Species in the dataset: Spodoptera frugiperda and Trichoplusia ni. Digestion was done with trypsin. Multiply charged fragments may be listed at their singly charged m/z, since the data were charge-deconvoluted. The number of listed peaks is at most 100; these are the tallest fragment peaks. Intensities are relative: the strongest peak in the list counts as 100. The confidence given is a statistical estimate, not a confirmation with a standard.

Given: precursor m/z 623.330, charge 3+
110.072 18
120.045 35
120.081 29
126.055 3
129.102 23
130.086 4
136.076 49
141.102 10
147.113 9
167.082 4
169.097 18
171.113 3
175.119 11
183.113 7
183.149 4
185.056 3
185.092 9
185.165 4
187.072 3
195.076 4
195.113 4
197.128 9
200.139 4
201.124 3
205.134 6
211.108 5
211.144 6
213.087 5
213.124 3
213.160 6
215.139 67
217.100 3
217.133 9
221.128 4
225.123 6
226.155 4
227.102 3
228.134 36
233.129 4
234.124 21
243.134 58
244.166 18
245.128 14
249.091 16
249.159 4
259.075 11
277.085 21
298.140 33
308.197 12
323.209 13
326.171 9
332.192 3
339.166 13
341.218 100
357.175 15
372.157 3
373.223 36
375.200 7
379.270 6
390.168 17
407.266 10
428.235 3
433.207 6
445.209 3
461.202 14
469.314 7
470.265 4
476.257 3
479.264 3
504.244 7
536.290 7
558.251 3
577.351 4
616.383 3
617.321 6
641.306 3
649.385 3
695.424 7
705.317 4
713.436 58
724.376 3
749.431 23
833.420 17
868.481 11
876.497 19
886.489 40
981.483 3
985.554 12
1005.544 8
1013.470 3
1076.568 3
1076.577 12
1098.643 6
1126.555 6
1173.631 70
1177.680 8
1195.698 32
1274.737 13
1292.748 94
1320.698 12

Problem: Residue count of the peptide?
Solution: Residues: 17.

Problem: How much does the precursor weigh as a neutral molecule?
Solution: 1866.968 Da, obtained as 3 × (m/z − 1.00728).

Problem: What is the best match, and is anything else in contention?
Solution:
#1 M[+15.9949]ELGEPPLVHTAAAIFR 0.99

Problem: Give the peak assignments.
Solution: imm(H) = 110.072, imm(F) = 120.081, y1 = 175.119, b2-CH4SO = 213.087, a2 = 249.091, b2-H2O = 259.075, b2 = 277.085, internal-PPL = 308.197, b3-CH4SO = 326.171, b3-H2O = 372.157, b3 = 390.168, internal-PPLV = 407.266, y5 = 577.351, prec-H2O³⁺ = 617.321, y7 = 749.431, y8-H2O = 868.481, y8 = 886.489, y9 = 985.554, y10 = 1098.643, y11-H2O = 1177.680, y11 = 1195.698, y12-H2O = 1274.737, y12 = 1292.748

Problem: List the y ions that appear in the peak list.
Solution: y1, y5, y7, y8, y9, y10, y11 and y12.

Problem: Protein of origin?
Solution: proteasome endopeptidase complex (LOC118263013, A0A2H1VFD5, Spodoptera frugiperda), residues 93 to 109.